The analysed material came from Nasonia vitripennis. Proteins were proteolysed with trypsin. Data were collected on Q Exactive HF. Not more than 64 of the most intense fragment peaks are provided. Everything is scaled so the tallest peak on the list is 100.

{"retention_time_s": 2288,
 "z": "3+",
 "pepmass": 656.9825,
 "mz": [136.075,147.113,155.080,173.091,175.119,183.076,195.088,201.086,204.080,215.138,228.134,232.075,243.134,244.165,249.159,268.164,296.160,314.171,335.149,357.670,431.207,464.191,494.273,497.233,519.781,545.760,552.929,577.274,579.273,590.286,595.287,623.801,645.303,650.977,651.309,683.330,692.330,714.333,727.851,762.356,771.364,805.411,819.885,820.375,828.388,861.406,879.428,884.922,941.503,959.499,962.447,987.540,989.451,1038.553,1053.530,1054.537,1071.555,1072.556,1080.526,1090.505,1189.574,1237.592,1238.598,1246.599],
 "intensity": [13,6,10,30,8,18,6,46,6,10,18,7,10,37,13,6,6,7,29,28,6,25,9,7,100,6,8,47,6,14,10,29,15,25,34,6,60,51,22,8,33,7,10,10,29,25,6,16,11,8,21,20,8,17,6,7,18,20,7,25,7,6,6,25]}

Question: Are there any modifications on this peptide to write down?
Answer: Yes, it carries carbamidomethylation on C16.

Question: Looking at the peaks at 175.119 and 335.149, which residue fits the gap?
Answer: The two peaks differ by 160.030; this matches cysteine (C) with carbamidomethylation, residue mass 160.031.

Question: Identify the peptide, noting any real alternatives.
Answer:
- EALNSAHGVQTFHIEC[+57.0215]R (99%)

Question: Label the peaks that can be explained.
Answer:
m/z 692.330: y_11 2+
m/z 714.333: y_5
m/z 577.274: y_4
m/z 201.086: b_2
m/z 651.309: prec-NH3 3+
m/z 771.364: y_13 2+
m/z 173.091: a_2
m/z 828.388: y_14 2+
m/z 335.149: y_2
m/z 623.801: y_10 2+
m/z 357.670: y_5 2+
m/z 464.191: y_3
m/z 1090.505: y_8
m/z 861.406: y_6
m/z 1246.599: y_10
m/z 650.977: prec-H2O 3+
m/z 727.851: y_12 2+
m/z 962.447: y_7
m/z 228.134: int. LN
m/z 183.076: b_2-H2O
m/z 884.922: y_15 2+
m/z 590.286: y_15 3+
m/z 595.287: y_9 2+
m/z 215.138: int. IE-CO
m/z 243.134: int. IE
m/z 762.356: b_8-H2O
m/z 175.119: y_1
m/z 497.233: b_5-H2O
m/z 314.171: b_3
m/z 1189.574: y_9
m/z 879.428: b_9
m/z 1238.598: b_12-H2O 13C
m/z 683.330: y_11-H2O 2+
m/z 296.160: b_3-H2O
m/z 195.088: int. HG
m/z 1237.592: b_12-H2O
m/z 431.207: y_6 2+
m/z 545.760: y_8 2+